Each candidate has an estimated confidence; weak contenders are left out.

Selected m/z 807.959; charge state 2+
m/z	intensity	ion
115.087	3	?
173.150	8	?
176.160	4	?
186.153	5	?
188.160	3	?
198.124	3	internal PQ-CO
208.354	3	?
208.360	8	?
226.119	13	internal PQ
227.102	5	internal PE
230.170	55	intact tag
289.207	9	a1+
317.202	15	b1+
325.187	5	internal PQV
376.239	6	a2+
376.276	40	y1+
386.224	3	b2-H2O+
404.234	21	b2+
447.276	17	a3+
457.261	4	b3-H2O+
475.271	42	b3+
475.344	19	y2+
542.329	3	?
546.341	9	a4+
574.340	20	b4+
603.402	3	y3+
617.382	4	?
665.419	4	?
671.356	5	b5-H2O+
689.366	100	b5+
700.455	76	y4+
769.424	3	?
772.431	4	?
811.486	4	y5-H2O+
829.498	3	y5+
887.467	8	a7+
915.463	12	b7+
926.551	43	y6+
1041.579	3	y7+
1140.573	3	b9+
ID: [TMT6plex]-SSAVDPEPQVK[TMT6plex] - high
PTMs: a TMT 6/10/11-plex tag on the N-terminus and a TMT 6/10/11-plex tag on K11 | Elemental formula: C65[13C]8H121N15[15N]2O23 | Calculated monoisotopic mass: 1613.9030 Da | Bonds covered: 10 of 10 | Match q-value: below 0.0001 | Source protein: Heterochromatin protein 1-binding protein 3 (HP1BP3, Q5SSJ5) | Protein positions: 248-258 | Protein's organism: Homo sapiens | Order not shown by the fragments: none

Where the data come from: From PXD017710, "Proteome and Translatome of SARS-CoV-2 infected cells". Source organism: Homo sapiens. Digestion of the proteins employed trypsin. Measured on Q Exactive HF (HCD).